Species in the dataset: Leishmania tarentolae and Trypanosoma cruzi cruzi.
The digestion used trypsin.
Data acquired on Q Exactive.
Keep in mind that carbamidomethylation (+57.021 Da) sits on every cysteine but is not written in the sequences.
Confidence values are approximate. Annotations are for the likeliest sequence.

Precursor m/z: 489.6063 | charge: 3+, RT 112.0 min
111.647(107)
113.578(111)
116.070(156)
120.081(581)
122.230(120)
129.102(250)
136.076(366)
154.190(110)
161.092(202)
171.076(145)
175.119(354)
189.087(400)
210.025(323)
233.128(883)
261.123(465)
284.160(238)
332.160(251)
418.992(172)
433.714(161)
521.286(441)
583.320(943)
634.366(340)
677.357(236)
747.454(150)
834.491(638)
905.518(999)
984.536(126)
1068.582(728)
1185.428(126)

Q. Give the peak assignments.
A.
- y1, 175.119
- y4, 521.286
- y5, 634.366
- y6, 747.454
- y7, 834.491
- y8, 905.518
- y9, 1068.582
- y10 2+, 583.320
- b2, 189.087
- b2-H2O, 171.076
- b3-H2O, 284.160
- a2, 161.092
- int. PY-CO, 233.128
- int. PY, 261.123
- int. PYA, 332.160
- immonium Y, 136.076

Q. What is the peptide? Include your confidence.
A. TSIPYASLLSMKR
Posterior probability: 99%

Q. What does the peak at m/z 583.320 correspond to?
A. The signal at m/z 583.320 is annotated y10 2+: the last 10 residues (PYASLLSMKR), charge 2+.

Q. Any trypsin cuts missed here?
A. Missed cleavage count: 1; located after K12.

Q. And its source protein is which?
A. Ribosomal protein L22p/L17e (C3747_83g181, A0A2V2WL28, Trypanosoma cruzi), residues 246 to 258; the same sequence is also encoded elsewhere (other genes: 2).

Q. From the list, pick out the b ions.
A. b2.